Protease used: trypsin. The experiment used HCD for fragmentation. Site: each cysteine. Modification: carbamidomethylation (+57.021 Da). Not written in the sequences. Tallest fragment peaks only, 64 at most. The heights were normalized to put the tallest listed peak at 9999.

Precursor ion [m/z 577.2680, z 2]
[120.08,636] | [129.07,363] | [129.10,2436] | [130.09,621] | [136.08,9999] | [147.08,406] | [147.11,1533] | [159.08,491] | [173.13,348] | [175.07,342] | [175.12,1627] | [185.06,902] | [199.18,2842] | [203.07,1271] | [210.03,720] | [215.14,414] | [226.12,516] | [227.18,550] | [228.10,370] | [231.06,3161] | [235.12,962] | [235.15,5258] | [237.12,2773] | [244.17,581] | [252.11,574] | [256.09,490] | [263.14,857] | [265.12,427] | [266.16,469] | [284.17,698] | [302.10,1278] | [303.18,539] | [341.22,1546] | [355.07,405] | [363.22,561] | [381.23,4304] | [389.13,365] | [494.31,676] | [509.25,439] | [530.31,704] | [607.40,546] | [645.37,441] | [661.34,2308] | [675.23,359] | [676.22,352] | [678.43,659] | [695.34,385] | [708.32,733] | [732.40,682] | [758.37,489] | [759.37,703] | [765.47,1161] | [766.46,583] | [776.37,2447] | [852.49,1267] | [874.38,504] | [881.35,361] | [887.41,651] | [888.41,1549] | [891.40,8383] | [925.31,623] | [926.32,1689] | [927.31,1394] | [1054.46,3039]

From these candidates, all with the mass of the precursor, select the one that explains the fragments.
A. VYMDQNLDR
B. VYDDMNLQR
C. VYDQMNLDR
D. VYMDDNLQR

B fits best. Counting the matched b and y ions gives 4 for A, 8 for B, 5 for C and 6 for D.

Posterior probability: 99%
What each peak is: immonium Y (136.08), y7 (891.40), a2 (235.15), int(DD) (231.06), y8 (1054.46), y6 (776.37), y5 (661.34), y1 (175.12), int(DD-CO) (203.07), b2 (263.14), y4 (530.31), y2 (303.18), y7-NH3 (874.38), y6-H2O (758.37)